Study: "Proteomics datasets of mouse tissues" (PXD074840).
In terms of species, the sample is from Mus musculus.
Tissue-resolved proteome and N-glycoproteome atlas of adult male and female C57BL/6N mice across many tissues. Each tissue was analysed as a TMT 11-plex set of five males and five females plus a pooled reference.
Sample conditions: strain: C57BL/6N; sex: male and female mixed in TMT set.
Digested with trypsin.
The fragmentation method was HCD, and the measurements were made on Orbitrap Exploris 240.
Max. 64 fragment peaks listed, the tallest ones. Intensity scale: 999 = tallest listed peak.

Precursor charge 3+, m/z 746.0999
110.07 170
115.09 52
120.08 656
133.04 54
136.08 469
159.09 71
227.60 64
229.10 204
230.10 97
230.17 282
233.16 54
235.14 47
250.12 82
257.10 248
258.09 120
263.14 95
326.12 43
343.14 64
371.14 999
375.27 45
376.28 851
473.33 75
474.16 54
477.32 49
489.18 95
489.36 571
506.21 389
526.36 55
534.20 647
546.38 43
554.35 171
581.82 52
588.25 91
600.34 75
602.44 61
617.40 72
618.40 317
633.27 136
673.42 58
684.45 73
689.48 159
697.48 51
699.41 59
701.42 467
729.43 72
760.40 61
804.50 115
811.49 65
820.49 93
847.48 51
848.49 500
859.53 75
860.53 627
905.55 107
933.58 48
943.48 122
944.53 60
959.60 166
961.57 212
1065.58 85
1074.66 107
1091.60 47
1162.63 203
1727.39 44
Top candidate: [+229.1629]-GPGLFFILPC[+57.0215]TDSLIK[+229.1629] (almost certain, 99%)
Error: +1.6 ppm | Backbone bonds with an ion: 12 of 15 | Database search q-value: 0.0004 | Protein: Stomatin (Stom, P54116) | Protein's organism: Mus musculus | Precursor neutral mass: 2235.278 Da | Order not shown by the fragments: G1-L4
Peak labels:
110.07 170 ?
115.09 52 ?
120.08 656 imm F
133.04 54 imm C(cam)
136.08 469 ?
159.09 71 ?
227.60 64 ?
229.10 204 ?
230.10 97 ?
230.17 282 whole tag
233.16 54 ?
235.14 47 ?
250.12 82 ?
257.10 248 ?
258.09 120 ?
263.14 95 ?
326.12 43 ?
343.14 64 ?
371.14 999 ?
375.27 45 ?
376.28 851 y1
473.33 75 ?
474.16 54 int PC[+57.0215]TD
477.32 49 ?
489.18 95 ?
489.36 571 y2
506.21 389 ?
526.36 55 a4
534.20 647 ?
546.38 43 ?
554.35 171 b4
581.82 52 y8^2+
588.25 91 ?
600.34 75 ?
602.44 61 y3
617.40 72 ?
618.40 317 ?
633.27 136 ?
673.42 58 a5
684.45 73 ?
689.48 159 y4
697.48 51 ?
699.41 59 ?
701.42 467 b5
729.43 72 ?
760.40 61 ?
804.50 115 y5
811.49 65 ?
820.49 93 a6
847.48 51 ?
848.49 500 b6
859.53 75 ?
860.53 627 ?
905.55 107 y6
933.58 48 a7
943.48 122 ?
944.53 60 ?
959.60 166 ?
961.57 212 b7
1065.58 85 y7
1074.66 107 b8
1091.60 47 ?
1162.63 203 y8
1727.39 44 ?